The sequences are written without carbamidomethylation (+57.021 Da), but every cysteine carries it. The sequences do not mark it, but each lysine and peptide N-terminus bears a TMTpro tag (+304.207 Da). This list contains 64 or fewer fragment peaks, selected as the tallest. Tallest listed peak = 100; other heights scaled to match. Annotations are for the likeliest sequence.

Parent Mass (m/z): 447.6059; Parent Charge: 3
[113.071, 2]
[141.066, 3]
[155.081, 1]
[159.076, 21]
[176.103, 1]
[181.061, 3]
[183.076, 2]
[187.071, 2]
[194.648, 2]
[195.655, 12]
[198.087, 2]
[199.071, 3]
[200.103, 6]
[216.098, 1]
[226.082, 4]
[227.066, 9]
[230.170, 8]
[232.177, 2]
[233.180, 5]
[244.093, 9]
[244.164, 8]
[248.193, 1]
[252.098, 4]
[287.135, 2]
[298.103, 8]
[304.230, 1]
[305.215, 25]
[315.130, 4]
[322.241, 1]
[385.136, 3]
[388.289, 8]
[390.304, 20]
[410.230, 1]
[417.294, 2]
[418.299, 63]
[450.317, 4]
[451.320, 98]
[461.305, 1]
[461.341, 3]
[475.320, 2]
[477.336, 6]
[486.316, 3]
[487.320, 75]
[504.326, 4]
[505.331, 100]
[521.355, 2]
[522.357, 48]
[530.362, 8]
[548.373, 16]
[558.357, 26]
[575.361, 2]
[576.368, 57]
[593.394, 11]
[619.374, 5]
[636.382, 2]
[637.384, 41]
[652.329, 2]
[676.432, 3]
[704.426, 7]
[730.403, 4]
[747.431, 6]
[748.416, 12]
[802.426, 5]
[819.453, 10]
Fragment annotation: 451.32 y1; 522.36 y2; 637.38 y3; 418.30 b1; 505.33 b2; 576.37 b3; 704.43 b4; 819.45 b5; 619.37 y3-H2O; 747.43 y4-H2O; 748.42 y4-NH3; 410.23 y5-NH3++; 487.32 b2-H2O; 558.36 b3-H2O; 802.43 b5-NH3; 390.30 a1; 477.34 a2; 548.37 a3; 676.43 a4; 141.07 internal-SA-H2O; 159.08 internal-SA; 187.07 internal-DA; 200.10 internal-AQ; 216.10 internal-QD-CO; 244.09 internal-QD; 287.14 internal-SAQ; 315.13 internal-AQD; 305.22 whole tag
Top candidate: ISAQDAK
Match probability: 99%
Theoretical neutral mass: 1339.7957 Da
Mass error: +0.2 ppm
Share of listed intensity explained: 83%
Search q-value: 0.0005
Protein: Enoyl-CoA hydratase, mitochondrial (Echs1, P14604)

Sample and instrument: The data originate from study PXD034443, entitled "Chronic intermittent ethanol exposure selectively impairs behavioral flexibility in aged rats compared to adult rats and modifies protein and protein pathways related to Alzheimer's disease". The sample is from Rattus norvegicus. Experimental condition: material: hippocampus; time: aged (70 weeks old at start); tmt mix: ethanol gavage and water gavage rats; fraction: 4. The sample was digested using trypsin. Measured on Q Exactive HF.